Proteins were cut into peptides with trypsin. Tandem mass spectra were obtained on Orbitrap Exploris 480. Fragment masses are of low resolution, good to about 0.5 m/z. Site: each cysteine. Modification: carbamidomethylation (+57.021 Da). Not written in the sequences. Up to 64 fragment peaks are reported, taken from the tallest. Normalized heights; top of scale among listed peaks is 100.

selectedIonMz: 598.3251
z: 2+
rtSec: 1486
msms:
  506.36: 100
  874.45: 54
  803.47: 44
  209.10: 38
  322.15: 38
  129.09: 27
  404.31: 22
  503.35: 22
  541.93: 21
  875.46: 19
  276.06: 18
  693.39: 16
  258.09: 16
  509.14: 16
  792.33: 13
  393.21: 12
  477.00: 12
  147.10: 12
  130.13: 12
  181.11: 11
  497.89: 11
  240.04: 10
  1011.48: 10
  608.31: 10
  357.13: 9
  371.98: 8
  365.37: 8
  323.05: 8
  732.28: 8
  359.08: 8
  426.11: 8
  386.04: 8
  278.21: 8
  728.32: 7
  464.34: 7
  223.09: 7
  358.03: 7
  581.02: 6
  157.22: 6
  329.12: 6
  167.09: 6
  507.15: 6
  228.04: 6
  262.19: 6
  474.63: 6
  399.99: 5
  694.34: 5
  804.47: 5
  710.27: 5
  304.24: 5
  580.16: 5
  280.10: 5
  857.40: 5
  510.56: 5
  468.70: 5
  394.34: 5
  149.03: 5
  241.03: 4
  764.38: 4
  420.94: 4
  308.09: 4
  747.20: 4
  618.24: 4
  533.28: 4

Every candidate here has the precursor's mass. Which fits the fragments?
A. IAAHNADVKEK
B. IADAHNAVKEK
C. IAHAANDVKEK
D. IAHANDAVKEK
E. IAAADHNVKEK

Candidate C: IAHAANDVKEK.

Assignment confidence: confident
Peaks accounted for: 129.09 = y1-H2O+; 147.10 = y1+; 157.22 = a2+; 167.09 = b2-H2O+; 258.09 = y2-H2O+; 276.06 = y2+; 304.24 = b3-H2O+; 322.15 = b3+; 393.21 = b4+; 404.31 = y3+; 464.34 = b5+; 503.35 = y4+; 506.36 = y9++; 541.93 = y10++; 618.24 = y5+; 693.39 = b7+; 694.34 = b7+ 13C; 732.28 = y6+; 764.38 = a8+; 792.33 = b8+; 803.47 = y7+; 804.47 = y7+ 13C; 857.40 = y8-NH3+; 874.45 = y8+; 875.46 = y8+ 13C; 1011.48 = y9+